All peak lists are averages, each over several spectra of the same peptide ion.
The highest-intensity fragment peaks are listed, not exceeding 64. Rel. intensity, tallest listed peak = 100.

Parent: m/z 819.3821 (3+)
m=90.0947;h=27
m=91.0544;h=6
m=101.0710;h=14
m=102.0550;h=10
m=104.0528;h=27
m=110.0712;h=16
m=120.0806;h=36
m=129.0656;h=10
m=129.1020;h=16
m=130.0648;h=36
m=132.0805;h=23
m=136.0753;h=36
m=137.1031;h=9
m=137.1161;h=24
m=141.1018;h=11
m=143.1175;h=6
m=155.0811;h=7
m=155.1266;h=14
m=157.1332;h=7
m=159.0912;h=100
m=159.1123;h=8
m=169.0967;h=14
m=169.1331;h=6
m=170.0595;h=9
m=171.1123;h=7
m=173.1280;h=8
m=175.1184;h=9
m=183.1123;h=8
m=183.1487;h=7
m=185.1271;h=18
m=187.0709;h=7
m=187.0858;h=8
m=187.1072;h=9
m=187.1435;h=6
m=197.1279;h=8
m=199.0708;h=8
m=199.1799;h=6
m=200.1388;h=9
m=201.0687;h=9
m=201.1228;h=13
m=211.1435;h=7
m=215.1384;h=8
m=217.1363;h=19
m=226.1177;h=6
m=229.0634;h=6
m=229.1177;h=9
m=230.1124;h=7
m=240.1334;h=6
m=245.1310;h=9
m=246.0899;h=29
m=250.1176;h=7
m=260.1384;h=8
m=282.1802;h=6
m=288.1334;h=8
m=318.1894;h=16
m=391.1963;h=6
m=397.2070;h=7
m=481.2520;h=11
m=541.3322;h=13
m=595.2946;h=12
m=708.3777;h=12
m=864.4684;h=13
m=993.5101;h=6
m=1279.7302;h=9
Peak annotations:
155.1266,y1 +K[Label:13C(6)15N(2)]
318.1894,y2 +Y
481.2520,y3 +Y
595.2946,y4 +N
708.3777,y5 +L
864.4684,y7 +GV
993.5101,y8 +E
246.0899,b2 +MN
137.1161,y1-H2O
229.0634,b2-NH3
391.1963,int. LNY
101.0710,Imm-Q
102.0550,Imm-E
104.0528,Imm-M
136.0753,Imm-Y
159.0912,Imm-W
Proposed sequence: MNIDTDTQWATWEGVLNYYK[Label:13C(6)15N(2)] [90%]
Mods: a heavy SILAC label on K20
Monoisotopic mass: 2455.1246 Da
Explained intensity: 40%
Backbone bonds with an ion: 8 of 19
From protein: Fructose-bisphosphate aldolase class 2 (fbaA, P0AB71)
Protein positions: 286-305

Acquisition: The analysed material came from Escherichia coli. Fragmentation by HCD.